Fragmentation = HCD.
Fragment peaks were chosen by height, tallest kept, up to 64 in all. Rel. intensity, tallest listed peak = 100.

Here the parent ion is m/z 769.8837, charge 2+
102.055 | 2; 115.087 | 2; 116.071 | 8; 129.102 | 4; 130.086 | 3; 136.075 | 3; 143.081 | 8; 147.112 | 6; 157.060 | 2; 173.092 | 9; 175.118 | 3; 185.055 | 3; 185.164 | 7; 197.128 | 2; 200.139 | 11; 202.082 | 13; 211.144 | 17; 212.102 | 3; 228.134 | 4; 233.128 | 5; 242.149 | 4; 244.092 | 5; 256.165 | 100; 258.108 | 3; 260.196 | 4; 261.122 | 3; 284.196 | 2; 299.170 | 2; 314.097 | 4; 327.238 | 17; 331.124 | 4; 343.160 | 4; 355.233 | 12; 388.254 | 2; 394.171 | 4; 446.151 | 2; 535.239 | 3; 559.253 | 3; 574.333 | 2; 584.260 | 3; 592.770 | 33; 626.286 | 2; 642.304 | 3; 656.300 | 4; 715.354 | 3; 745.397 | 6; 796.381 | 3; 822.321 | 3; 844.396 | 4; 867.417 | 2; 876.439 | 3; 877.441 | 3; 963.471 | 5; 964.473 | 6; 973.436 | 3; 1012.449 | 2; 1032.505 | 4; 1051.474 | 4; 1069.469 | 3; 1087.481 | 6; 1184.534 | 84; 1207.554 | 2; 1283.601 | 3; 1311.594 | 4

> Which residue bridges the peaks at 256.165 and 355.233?
The spacing comes out at 99.068. That corresponds to valine (V), residue mass 99.068.

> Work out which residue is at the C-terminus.
P, that is, proline.

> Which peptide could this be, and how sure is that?
AALVPNEERPMGTGP (0.99)

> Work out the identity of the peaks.
Imm-E at 102.055 | a2 at 115.087 | y1 at 116.071 | b2 at 143.081 | y2 at 173.092 | internal VP at 197.128 | internal PN at 212.102 | internal NE at 244.092 | b3 at 256.165 | internal ALV at 284.196 | a4 at 327.238 | b4 at 355.233 | y10-H2O^2 at 535.239 | y6 at 559.253 | y11-NH3^2 at 584.260 | y11^2 at 592.770 | internal PNEER at 626.286 | y12^2 at 642.304 | y7 at 715.354 | y8 at 844.396 | y9 at 973.436 | y10-H2O at 1069.469 | y10 at 1087.481 | y11 at 1184.534 | y12 at 1283.601

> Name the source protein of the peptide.
Fibroblast growth factor-binding protein 3 (FGFBP3, Q8TAT2), residues 211 to 225.

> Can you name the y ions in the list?
y1, y2, y6, y7, y8, y9, y10, y11 and y12.